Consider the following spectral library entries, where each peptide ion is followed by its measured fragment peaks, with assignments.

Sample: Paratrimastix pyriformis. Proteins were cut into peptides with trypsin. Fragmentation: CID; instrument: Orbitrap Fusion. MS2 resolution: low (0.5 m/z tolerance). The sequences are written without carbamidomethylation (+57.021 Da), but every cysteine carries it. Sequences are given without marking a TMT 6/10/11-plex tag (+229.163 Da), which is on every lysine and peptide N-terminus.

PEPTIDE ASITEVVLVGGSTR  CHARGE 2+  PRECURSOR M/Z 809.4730
230.2 9
273.3 12 a1
301.2 24 b1
360.3 9 a2
370.3 7 b2-18
388.3 40 b2
415.8 10
420.2 5 y4
442.3 4
460.3 11 y5-17
465.2 12
473.4 18 a3
477.2 32 y5
483.3 7 b3-18
501.3 33 b3
558.4 8 y6-18
559.3 6
576.2 24 y6
584.3 5 b4-18
602.3 23 b4
672.3 4 y7-17
689.4 35 y7
703.3 11 a5
713.5 11 b5-18
731.4 78 b5
732.5 4 b5 M+1
763.3 7
769.4 4
778.4 4
785.4 5
787.4 44
788.5 57 y8
791.4 11
794.4 12
797.7 5
800.4 74 p-18^2
801.6 5
802.5 4
830.5 66 b6
831.8 4
887.7 57 y9
901.6 4 a7
929.6 76 b7
931.1 5
1016.7 37 y10
1042.8 65 b8
1044.6 4
1117.2 4
1117.9 100 y11
1141.9 40 b9
1198.9 11 b10
1230.9 28 y12
1299.9 6 y13-18
1317.9 72 y13
1318.9 8 y13 M+1
1388.9 23
1425.9 4 b13-18
1443.9 4 b13
1445.9 5
1459.9 19
1460.9 21
1462.0 43
1463.0 51
1464.1 27
Match confidence: 99%